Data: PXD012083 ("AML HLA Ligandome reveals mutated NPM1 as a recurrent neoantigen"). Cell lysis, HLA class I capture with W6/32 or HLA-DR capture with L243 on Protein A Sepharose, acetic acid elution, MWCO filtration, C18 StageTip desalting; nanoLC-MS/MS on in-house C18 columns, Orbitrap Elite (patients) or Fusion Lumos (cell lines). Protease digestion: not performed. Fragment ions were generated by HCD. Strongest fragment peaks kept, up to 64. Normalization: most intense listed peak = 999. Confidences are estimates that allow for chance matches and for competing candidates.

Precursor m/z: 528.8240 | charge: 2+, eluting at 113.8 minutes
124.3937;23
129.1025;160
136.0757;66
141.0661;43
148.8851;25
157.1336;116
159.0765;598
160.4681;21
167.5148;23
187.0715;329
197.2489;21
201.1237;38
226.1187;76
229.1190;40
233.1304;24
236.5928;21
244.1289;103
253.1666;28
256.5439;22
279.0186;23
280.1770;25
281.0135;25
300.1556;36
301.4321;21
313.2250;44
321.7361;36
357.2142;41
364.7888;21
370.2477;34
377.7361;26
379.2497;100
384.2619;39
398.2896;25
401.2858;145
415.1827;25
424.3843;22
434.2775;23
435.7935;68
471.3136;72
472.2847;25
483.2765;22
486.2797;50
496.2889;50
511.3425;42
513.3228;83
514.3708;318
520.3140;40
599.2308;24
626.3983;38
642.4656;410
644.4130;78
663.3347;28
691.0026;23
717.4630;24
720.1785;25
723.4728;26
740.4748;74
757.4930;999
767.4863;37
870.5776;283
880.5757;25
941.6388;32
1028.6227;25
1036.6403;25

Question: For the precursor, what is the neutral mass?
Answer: Applying (m/z − 1.00728) × 2 yields 1055.633 Da.

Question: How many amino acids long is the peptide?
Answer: Residues: 9.

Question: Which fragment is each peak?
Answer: 401.2858 -> y3 +RLI; 514.3708 -> y4 +I; 642.4656 -> y5 +K; 321.7361 -> y5²⁺; 757.4930 -> y6 +D; 379.2497 -> y6²⁺; 870.5776 -> y7 +L; 435.7935 -> y7²⁺; 471.3136 -> y8²⁺ +A; 187.0715 -> b2 +DA; 300.1556 -> b3 +L; 415.1827 -> b4 +D; 384.2619 -> y3-NH3; 313.2250 -> y5-NH3²⁺; 370.2477 -> y6-H2O²⁺; 159.0765 -> a2; 520.3140 -> parent-NH3²⁺; 201.1237 -> int. LD-CO; 229.1190 -> int. LD; 244.1289 -> int. DK; 357.2142 -> int. LDK; 398.2896 -> int. KIR

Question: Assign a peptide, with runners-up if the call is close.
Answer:
1. DALDKIRLI, 0.99

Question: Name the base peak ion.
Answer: The ion y6 accounts for m/z 757.4930: the last 6 residues (DKIRLI), charge 1+.

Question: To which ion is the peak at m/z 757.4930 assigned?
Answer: Ion y6 is the peak at m/z 757.4930: the last 6 residues (DKIRLI), charge 1+.